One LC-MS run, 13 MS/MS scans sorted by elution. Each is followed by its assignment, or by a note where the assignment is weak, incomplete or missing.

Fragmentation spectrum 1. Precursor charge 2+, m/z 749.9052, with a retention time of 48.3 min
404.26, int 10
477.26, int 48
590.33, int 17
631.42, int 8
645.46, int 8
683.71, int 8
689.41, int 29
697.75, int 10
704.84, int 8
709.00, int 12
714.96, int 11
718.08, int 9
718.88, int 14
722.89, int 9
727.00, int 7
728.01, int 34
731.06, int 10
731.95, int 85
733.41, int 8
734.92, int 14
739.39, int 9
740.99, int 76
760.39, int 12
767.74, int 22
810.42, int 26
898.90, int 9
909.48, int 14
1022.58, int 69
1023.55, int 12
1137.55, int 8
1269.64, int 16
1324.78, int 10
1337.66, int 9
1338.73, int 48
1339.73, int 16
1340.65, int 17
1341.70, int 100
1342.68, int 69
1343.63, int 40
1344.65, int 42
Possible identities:
1. (+304.21)-GDLVASTTTSSR [0.99]
Intensity explained: 33%
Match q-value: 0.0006
Taxon: Streptomyces formicae
Neutral mass: 1497.796 Da
Ion assignments:
| m/z | ion |
|---|---|
| 477.26 | b2 |
| 590.33 | b3 |
| 689.41 | b4 |
| 739.39 | y7 |
| 740.99 | parent-H2O^2+ |
| 760.39 | b5 |
| 810.42 | y8 |
| 909.48 | y9 |
| 1022.58 | y10 |
| 1023.55 | y10 isotope |
| 1137.55 | y11 |
| 1324.78 | b11 |

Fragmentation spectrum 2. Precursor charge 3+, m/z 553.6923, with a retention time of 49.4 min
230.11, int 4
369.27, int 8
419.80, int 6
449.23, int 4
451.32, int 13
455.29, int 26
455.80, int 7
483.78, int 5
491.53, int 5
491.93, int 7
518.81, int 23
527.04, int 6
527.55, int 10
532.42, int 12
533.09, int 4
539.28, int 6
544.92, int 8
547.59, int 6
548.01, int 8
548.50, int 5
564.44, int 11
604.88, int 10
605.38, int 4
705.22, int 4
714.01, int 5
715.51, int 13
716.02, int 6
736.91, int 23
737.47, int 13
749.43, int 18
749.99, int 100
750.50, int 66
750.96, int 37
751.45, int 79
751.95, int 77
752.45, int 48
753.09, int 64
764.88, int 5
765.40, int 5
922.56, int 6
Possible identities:
1. (+304.21)-K(+304.21)TAGEIK(+304.21) [0.99]
Intensity explained: 22%
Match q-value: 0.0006
Neutral mass: 1658.055 Da
Ion assignments:
| m/z | ion |
|---|---|
| 369.27 | b1^2+ |
| 419.80 | b2^2+ |
| 451.32 | y1 |
| 455.29 | b3^2+ |
| 483.78 | b4^2+ |
| 564.44 | y2 |
| 604.88 | b6^2+ |
| 737.47 | b1 |
| 750.50 | y4 |
| 922.56 | y6 |

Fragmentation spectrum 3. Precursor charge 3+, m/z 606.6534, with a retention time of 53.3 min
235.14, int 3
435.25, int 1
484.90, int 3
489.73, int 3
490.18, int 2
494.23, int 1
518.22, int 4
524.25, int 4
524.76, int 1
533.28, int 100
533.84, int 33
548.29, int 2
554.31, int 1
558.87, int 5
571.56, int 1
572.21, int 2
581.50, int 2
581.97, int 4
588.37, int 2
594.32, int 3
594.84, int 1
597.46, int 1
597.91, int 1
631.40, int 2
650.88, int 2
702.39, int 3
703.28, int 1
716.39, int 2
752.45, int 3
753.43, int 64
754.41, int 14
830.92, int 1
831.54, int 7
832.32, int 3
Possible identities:
1. (+304.21)-VYADPHEAIGSAAGR [0.90]
Intensity explained: 76%
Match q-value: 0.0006
Taxon: Streptomyces formicae
Neutral mass: 1816.938 Da
Ion assignments:
| m/z | ion |
|---|---|
| 484.90 | y10^2+ |
| 518.22 | y6 |
| 524.25 | y11-H2O^2+ |
| 533.28 | y11^2+ |
| 558.87 | b7^2+ |
| 581.97 | y12-H2O^2+ |
| 594.32 | b8^2+ |
| 631.40 | y7 |
| 650.88 | b9^2+ |
| 702.39 | y8 |
| 703.28 | y8 isotope |
| 753.43 | b4 |
| 754.41 | b4 isotope |
| 831.54 | y9 |

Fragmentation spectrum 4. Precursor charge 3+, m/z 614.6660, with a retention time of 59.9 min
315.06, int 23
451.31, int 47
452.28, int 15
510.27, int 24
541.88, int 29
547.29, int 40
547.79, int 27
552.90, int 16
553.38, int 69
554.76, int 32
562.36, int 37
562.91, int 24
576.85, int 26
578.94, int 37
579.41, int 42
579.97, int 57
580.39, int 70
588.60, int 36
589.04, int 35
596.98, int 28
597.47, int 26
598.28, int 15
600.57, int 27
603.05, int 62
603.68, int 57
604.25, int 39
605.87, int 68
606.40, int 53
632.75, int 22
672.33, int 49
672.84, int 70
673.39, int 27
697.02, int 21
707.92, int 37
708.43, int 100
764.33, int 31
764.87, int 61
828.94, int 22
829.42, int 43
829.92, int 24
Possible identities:
1. NAELAHLFTHEQK(+304.21) [0.99]
Intensity explained: 39%
Taxon: Streptomyces formicae
Neutral mass: 1840.976 Da
Ion assignments:
| m/z | ion |
|---|---|
| 315.06 | b3 |
| 451.31 | y1 |
| 452.28 | y1 isotope |
| 510.27 | y10^3+ |
| 547.29 | y6^2+ |
| 576.85 | y12^3+ |
| 579.41 | y2 |
| 603.68 | y7^2+ |
| 632.75 | b11^2+ |
| 672.84 | y8^2+ |
| 707.92 | y9^2+ |
| 708.43 | y3 |
| 764.87 | y10^2+ |
| 829.42 | y11^2+ |

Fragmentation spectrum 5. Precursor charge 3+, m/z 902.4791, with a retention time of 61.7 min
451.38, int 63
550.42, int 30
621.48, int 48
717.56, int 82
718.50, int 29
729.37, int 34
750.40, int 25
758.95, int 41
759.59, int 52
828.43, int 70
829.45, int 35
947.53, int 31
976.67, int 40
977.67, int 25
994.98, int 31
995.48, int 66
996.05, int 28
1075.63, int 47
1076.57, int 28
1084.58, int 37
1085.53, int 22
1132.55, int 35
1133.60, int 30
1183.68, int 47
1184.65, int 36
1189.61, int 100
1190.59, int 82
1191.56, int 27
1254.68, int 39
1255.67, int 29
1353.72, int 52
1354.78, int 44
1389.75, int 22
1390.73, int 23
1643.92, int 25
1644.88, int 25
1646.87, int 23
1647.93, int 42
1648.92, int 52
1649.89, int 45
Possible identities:
1. NAVK(+304.21)PAVANM(+15.99)SLGGGADSALDTAVR [0.90]
Intensity explained: 39%
Taxon: Streptomyces formicae
Neutral mass: 2704.415 Da
Ion assignments:
| m/z | ion |
|---|---|
| 717.56 | b4 |
| 718.50 | b4 isotope |
| 750.40 | b12-H2O^2+ or b12-NH3^2+ |
| 758.95 | b12^2+ |
| 947.53 | y9 |
| 995.48 | y21^2+ |
| 1075.63 | y11 |
| 1076.57 | y11 isotope |
| 1132.55 | y12 |
| 1133.60 | y12 isotope |
| 1189.61 | y13 |
| 1190.59 | y13 isotope |
| 1389.75 | y15 |
| 1390.73 | y15 isotope |

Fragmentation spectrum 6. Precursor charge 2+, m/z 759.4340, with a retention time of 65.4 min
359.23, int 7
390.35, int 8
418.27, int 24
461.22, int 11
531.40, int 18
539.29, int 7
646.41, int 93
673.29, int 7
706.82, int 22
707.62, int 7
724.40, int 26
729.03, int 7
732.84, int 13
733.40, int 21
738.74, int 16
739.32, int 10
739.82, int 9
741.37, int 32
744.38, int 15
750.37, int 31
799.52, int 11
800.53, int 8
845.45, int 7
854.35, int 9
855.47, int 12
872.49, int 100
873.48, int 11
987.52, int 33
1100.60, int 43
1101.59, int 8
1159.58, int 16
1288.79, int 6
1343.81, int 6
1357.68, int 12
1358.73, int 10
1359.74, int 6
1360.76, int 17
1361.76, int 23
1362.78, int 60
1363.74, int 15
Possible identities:
1. (+304.21)-ILN(+0.98)QAGGAEIAR [0.99]
Intensity explained: 55%
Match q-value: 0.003
Taxon: Streptomyces formicae
Neutral mass: 1516.853 Da
Ion assignments:
| m/z | ion |
|---|---|
| 359.23 | y3 |
| 390.35 | a1 |
| 418.27 | b1 |
| 531.40 | b2 |
| 646.41 | b3 |
| 673.29 | y7 |
| 744.38 | y8 |
| 750.37 | parent-H2O^2+ |
| 845.45 | b5 |
| 855.47 | y9-NH3 |
| 872.49 | y9 |
| 873.48 | y9 isotope |
| 987.52 | y10 |
| 1100.60 | y11 |
| 1101.59 | y11 isotope |
| 1159.58 | b9 |
| 1343.81 | b11 |

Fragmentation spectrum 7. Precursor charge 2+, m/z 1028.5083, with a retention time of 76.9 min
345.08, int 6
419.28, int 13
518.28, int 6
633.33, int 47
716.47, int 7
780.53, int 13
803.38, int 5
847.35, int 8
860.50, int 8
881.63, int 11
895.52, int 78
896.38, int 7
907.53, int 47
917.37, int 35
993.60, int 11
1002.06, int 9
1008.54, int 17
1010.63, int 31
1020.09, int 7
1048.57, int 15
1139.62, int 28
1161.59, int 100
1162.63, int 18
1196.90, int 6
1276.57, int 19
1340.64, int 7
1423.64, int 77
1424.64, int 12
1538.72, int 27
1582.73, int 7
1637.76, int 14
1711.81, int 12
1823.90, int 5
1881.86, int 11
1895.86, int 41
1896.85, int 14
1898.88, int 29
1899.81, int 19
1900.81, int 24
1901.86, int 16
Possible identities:
1. (+304.21)-NVDFDLMGGSGGQEGIR [0.99]
Intensity explained: 68%
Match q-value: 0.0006
Taxon: Streptomyces formicae
Neutral mass: 2055.002 Da
Ion assignments:
| m/z | ion |
|---|---|
| 345.08 | y3 |
| 419.28 | b1 |
| 518.28 | b2 |
| 633.33 | b3 |
| 716.47 | y7 |
| 780.53 | b4 |
| 803.38 | y8 |
| 860.50 | y9 |
| 895.52 | b5 |
| 896.38 | b5 isotope |
| 917.37 | y10 |
| 1008.54 | b6 |
| 1048.57 | y11 |
| 1139.62 | b7 |
| 1161.59 | y12 |
| 1162.63 | y12 isotope |
| 1276.57 | y13 |
| 1340.64 | b10 |
| 1423.64 | y14 |
| 1424.64 | y14 isotope |
| 1538.72 | y15 |
| 1582.73 | b13 |
| 1637.76 | y16 |
| 1711.81 | b14 |
| 1881.86 | b16 |

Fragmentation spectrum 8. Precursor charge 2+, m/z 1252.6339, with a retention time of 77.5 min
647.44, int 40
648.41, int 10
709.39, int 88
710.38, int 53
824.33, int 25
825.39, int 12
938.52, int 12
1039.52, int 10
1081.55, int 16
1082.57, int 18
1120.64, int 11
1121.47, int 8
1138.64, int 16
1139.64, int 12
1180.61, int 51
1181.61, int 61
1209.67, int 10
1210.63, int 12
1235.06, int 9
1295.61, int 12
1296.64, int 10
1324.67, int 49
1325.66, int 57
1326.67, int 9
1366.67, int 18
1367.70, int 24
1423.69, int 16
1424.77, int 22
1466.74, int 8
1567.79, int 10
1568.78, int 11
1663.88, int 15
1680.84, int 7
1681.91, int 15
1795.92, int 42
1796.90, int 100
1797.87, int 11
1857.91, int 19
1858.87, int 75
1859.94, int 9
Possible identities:
1. (+304.21)-VQDGSFTVADVGSLN(+0.98)GTYVNR [0.98]
Intensity explained: 63%
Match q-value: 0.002
Taxon: Streptomyces formicae
Neutral mass: 2503.253 Da
Ion assignments:
| m/z | ion |
|---|---|
| 647.44 | b3 |
| 648.41 | b3 isotope |
| 709.39 | y6 |
| 710.38 | y6 isotope |
| 824.33 | y7 |
| 825.39 | y7 isotope |
| 938.52 | b6 |
| 1039.52 | b7 |
| 1081.55 | y10 |
| 1120.64 | b8-H2O |
| 1138.64 | b8 |
| 1139.64 | b8 isotope |
| 1180.61 | y11 |
| 1181.61 | a9 |
| 1209.67 | b9 |
| 1295.61 | y12 |
| 1296.64 | y12 isotope |
| 1324.67 | b10 |
| 1366.67 | y13 |
| 1423.69 | b11 |
| 1567.79 | b13 |
| 1568.78 | b13 isotope |
| 1663.88 | b14-NH3 |
| 1680.84 | b14 |
| 1795.92 | b15 |
| 1857.91 | y18 |

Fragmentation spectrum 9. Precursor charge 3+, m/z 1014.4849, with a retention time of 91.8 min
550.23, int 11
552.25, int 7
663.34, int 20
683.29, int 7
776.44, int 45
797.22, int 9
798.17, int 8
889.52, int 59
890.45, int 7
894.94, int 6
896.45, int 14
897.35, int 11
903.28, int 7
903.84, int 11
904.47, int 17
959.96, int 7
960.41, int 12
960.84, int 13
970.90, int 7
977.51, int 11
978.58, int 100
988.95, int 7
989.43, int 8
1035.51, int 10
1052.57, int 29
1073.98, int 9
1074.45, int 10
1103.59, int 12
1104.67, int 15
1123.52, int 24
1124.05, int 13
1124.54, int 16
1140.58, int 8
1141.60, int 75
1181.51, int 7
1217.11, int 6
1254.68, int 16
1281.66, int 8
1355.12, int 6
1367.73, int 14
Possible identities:
1. (+304.21)-HTLAYNVN(+0.98)GDWNDLGGIVDAEFC(+57.02)R [0.65]
2. (+304.21)-HTLAYNVNGDWN(+0.98)DLGGIVDAEFC(+57.02)R [0.10]
3. something else [0.25]
The site of the modification is ambiguous.
Neutral mass: 3040.433 Da
Ion assignments, assuming the first:
| m/z | ion |
|---|---|
| 552.25 | b7^2+ |
| 797.22 | y6 |
| 896.45 | y7 |
| 960.41 | b14^2+ |
| 988.95 | b15^2+ |
| 1073.98 | b17^2+ |
| 1103.59 | b7 |
| 1123.52 | y10 |

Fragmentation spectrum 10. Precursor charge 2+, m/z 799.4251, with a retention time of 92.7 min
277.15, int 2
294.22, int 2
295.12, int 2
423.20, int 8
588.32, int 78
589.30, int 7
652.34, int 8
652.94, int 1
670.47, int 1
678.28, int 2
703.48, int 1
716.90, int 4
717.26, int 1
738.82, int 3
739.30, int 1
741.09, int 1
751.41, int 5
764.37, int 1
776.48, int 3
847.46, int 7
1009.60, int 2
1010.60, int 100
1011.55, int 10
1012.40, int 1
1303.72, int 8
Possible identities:
1. (+304.21)-VGSDIAYPPVEF [0.90]
Intensity explained: 86%
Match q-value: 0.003
Neutral mass: 1596.836 Da
Ion assignments:
| m/z | ion |
|---|---|
| 277.15 | y2-H2O |
| 295.12 | y2 |
| 588.32 | y5 |
| 589.30 | y5 isotope |
| 751.41 | y6 |
| 776.48 | b5 |
| 847.46 | b6 |
| 1010.60 | b7 |
| 1011.55 | b7 isotope |
| 1303.72 | b10 |

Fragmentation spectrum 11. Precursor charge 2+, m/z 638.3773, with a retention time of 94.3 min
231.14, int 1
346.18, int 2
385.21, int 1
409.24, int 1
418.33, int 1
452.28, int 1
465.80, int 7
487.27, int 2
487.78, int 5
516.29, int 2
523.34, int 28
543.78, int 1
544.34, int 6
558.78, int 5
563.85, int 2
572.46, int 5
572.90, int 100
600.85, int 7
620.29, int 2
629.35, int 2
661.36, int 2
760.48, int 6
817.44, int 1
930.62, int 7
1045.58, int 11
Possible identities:
1. (+304.21)-IDQVGLDVL [0.90]
Intensity explained: 17%
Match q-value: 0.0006
Taxon: Streptomyces formicae
Neutral mass: 1274.740 Da
Ion assignments:
| m/z | ion |
|---|---|
| 231.14 | y2 |
| 346.18 | y3 |
| 516.29 | y5 |
| 629.35 | parent-H2O^2+ |
| 661.36 | b3 |
| 760.48 | b4 |
| 817.44 | b5 |
| 930.62 | b6 |
| 1045.58 | b7 |

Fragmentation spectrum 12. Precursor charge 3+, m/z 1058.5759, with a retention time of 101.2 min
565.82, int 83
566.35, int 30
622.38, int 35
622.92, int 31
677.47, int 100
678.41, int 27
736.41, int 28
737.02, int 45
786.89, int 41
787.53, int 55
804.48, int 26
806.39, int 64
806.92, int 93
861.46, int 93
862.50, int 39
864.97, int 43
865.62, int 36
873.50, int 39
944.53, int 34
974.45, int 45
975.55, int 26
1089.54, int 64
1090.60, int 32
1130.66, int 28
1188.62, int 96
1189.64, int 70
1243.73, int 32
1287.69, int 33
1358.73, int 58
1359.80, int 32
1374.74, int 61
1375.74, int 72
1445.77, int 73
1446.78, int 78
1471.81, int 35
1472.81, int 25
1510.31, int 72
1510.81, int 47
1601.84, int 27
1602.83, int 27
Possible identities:
1. (+304.21)-ITSAPVADALDLTGVASVVDIGGGQGHLVH [0.99]
Intensity explained: 68%
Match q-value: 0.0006
Taxon: Streptomyces formicae
Neutral mass: 3172.706 Da
Ion assignments:
| m/z | ion |
|---|---|
| 677.47 | b4 |
| 678.41 | b4 isotope |
| 736.41 | b12^2+ |
| 804.48 | y8 |
| 861.46 | y9 |
| 862.50 | y9 isotope |
| 864.97 | b15^2+ |
| 873.50 | b6 |
| 944.53 | b7 |
| 974.45 | y10 |
| 975.55 | y10 isotope |
| 1089.54 | y11 |
| 1090.60 | y11 isotope |
| 1130.66 | b9 |
| 1188.62 | y12 |
| 1189.64 | y12 isotope |
| 1243.73 | b10 |
| 1287.69 | y13 |
| 1358.73 | b11 |
| 1359.80 | b11 isotope |
| 1374.74 | y14 |
| 1445.77 | y15 |
| 1446.78 | y15 isotope |
| 1471.81 | b12 |
| 1472.81 | b12 isotope |
| 1510.31 | b29^2+ |
| 1601.84 | y17 |
| 1602.83 | y17 isotope |

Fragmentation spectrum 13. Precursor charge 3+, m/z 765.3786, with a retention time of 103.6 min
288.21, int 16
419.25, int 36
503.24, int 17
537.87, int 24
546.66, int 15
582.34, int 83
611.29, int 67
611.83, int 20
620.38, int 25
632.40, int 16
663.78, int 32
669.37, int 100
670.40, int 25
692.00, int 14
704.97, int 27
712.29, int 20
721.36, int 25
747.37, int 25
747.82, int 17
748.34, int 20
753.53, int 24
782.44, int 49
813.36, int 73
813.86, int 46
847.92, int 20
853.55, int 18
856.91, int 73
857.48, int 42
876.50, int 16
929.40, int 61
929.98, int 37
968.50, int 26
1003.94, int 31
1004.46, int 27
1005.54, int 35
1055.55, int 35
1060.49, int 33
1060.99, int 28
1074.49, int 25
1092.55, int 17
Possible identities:
1. (+304.21)-VVEDEESFSDALSYMLR [0.99]
Intensity explained: 76%
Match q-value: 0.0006
Neutral mass: 2293.114 Da
Ion assignments:
| m/z | ion |
|---|---|
| 288.21 | y2 |
| 419.25 | y3 |
| 503.24 | b2 or b6^2+ |
| 582.34 | y4 |
| 611.29 | b8-H2O^2+ |
| 620.38 | b8^2+ |
| 632.40 | b3 |
| 663.78 | b9^2+ |
| 669.37 | y5 |
| 670.40 | y5 isotope |
| 712.29 | b10-H2O^2+ |
| 721.36 | b10^2+ |
| 747.37 | b4 |
| 747.82 | b11-H2O^2+ |
| 782.44 | y6 |
| 813.36 | b12^2+ |
| 847.92 | b13-H2O^2+ |
| 853.55 | y7 |
| 856.91 | b13^2+ |
| 876.50 | b5 |
| 929.40 | b14-H2O^2+ |
| 968.50 | y8 |
| 1003.94 | b15^2+ |
| 1005.54 | b6 |
| 1055.55 | y9 |
| 1060.49 | b16^2+ |
| 1074.49 | b7-H2O |
| 1092.55 | b7 |

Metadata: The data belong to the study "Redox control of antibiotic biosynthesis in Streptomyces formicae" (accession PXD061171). The sample is from Streptomyces formicae. Sample conditions: material: whole-cell biomass; medium: SFM agar; time: 5 days growth. The sample was digested using trypsin. The spectra come from Orbitrap Eclipse, and fragmentation was by CID. Expect fragment mass errors of up to 0.5 m/z.